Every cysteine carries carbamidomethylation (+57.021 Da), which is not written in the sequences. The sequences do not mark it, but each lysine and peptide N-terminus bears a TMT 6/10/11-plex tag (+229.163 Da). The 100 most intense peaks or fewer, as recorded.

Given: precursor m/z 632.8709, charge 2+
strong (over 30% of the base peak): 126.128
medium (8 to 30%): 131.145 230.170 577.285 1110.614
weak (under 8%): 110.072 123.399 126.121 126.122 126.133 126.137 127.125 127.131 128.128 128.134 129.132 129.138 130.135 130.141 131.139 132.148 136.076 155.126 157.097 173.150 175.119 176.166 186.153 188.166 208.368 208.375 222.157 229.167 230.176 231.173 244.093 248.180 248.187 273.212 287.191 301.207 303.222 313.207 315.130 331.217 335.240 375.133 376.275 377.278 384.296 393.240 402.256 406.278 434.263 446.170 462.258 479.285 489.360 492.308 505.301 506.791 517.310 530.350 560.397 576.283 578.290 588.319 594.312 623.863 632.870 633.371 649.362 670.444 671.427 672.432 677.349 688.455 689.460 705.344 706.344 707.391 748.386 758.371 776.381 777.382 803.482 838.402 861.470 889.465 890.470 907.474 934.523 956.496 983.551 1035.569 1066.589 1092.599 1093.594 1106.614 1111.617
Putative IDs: {"TMDQALK": "confident"}
Theoretical neutral mass: 1263.7263 Da | Explained intensity: 83% | Backbone bonds with an ion: 6 of 6 | Order not shown by the fragments: none
Labelled peaks: reporter (126.12); reporter (126.12); reporter (126.13); reporter (126.13); reporter (126.14); reporter (127.13); reporter (127.13); reporter (128.13); reporter (128.13); reporter (129.13); reporter (129.14); reporter (130.14); reporter (130.14); reporter (131.14); reporter (131.15); reporter isotope (132.15); intact tag (230.17); intact tag isotope (231.17); internal-DQ (244.09); a1 (303.22); internal-DQA (315.13); b1 (331.22); internal-MDQ (375.13); y1 (376.28); y1 isotope (377.28); y5-H2O 2+ (393.24); a2 (434.26); internal-MDQA (446.17); b2 (462.26); y2 (489.36); y3 (560.40); b3 (577.29); b3 isotope (578.29); precursor-H2O 2+ (623.86); precursor 2+ (632.87); precursor 2+ isotope (633.37); y4-H2O (670.44); y4-NH3 (671.43); y4-NH3 isotope (672.43); a4 (677.35); y4 (688.46); y4 isotope (689.46); b4 (705.34); b4 isotope (706.34); a5 (748.39); b5-H2O (758.37); b5 (776.38); b5 isotope (777.38); y5 (803.48); a6 (861.47); b6 (889.47); b6 isotope (890.47); y6 (934.52)

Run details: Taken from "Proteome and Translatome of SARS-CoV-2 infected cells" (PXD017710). The material is from Homo sapiens. Conditions of this sample: run type: fraction series; material: cells; fraction: 5. For digestion, trypsin was used. Instrument used: Q Exactive HF. Fragmentation used: HCD.